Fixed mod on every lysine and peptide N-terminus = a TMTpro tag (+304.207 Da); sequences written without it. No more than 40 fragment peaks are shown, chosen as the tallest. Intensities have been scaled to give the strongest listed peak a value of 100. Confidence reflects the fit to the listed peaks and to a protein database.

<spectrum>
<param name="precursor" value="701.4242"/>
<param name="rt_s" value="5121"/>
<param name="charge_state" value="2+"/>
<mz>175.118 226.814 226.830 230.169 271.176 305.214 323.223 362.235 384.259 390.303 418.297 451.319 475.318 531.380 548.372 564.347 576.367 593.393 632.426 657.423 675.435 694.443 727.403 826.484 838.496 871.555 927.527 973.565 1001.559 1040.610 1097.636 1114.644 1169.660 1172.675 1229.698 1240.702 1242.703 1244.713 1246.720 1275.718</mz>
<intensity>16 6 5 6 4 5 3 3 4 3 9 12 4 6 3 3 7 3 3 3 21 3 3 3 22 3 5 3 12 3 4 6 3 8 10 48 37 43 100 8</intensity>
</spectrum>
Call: GLTVYYLLR (firm, 99%)
Modified residues: only the fixed ones
Elemental formula: C61[13C]7H109N13[15N]2O16
Mass error: -1.0 ppm
Share of listed intensity explained: 28%
Bonds covered: 8 of 8
Precursor neutral mass: 1400.834 Da
Residues the ladder does not order: none
Labelled peaks:
* 175.118 = y1
* 271.176 = y2-NH3
* 305.214 = tag ion
* 362.235 = b1
* 384.259 = y3-NH3
* 475.318 = b2
* 548.372 = a3
* 564.347 = y4
* 576.367 = b3
* 657.423 = b4-H2O
* 675.435 = b4
* 727.403 = y5
* 826.484 = y6
* 838.496 = b5
* 927.527 = y7
* 973.565 = a6
* 1001.559 = b6
* 1040.610 = y8
* 1114.644 = b7

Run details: Proteins were subjected to digestion with trypsin. The peptides were measured on Orbitrap Fusion Lumos.